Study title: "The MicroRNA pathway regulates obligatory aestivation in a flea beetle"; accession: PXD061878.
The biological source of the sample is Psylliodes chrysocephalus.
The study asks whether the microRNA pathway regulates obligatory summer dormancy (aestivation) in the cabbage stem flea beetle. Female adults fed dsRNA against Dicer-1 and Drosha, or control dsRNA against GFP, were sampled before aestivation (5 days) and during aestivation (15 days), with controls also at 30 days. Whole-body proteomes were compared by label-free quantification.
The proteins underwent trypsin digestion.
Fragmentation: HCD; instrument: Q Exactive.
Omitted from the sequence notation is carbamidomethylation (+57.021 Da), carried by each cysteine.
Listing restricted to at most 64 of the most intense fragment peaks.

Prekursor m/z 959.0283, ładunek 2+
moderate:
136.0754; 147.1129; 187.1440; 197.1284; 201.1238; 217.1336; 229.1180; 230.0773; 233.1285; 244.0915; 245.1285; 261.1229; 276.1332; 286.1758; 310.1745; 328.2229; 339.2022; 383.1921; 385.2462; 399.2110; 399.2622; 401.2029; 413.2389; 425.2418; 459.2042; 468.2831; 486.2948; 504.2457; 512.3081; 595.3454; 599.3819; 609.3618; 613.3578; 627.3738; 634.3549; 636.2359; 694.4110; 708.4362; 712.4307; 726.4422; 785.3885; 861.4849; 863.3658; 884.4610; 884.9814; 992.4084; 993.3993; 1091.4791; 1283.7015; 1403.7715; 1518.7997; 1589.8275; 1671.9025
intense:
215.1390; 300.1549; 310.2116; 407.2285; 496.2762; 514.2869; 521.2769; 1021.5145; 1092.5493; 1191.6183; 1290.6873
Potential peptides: {"LTLADIVVACNLLNPYK": "almost certain"}
Mods: only the fixed ones
Elemental formula: C87H145N21O25S
Matched intensity: 77%
Bonds covered: 14 of 16
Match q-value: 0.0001
Protein match: Elongation factor 1-gamma (PSYICH_LOCUS10838, A0A9P0D676)
Protein positions: 157-173
Peak identities: {"136.0754": "imm(Y)", "147.1129": "y1", "187.1440": "a2", "197.1284": "b2-H2O", "201.1238": "internal DI-CO", "215.1390": "b2", "229.1180": "internal DI", "233.1285": "internal PY-CO", "261.1229": "internal PY", "286.1758": "internal TLA", "300.1549": "internal LAD", "310.1745": "y2", "310.2116": "b3-H2O", "328.2229": "b3", "399.2622": "b4", "401.2029": "internal TLAD", "407.2285": "y3", "413.2389": "internal LADI", "459.2042": "internal ACNL", "486.2948": "a5", "496.2762": "b5-H2O", "504.2457": "y4-NH3", "514.2869": "b5", "521.2769": "y4", "609.3618": "b6-H2O", "627.3738": "b6", "634.3549": "y5", "726.4422": "b7", "861.4849": "y7", "1021.5145": "y8", "1092.5493": "y9", "1191.6183": "y10", "1283.7015": "b12", "1290.6873": "y11", "1403.7715": "y12", "1518.7997": "y13", "1589.8275": "y14"}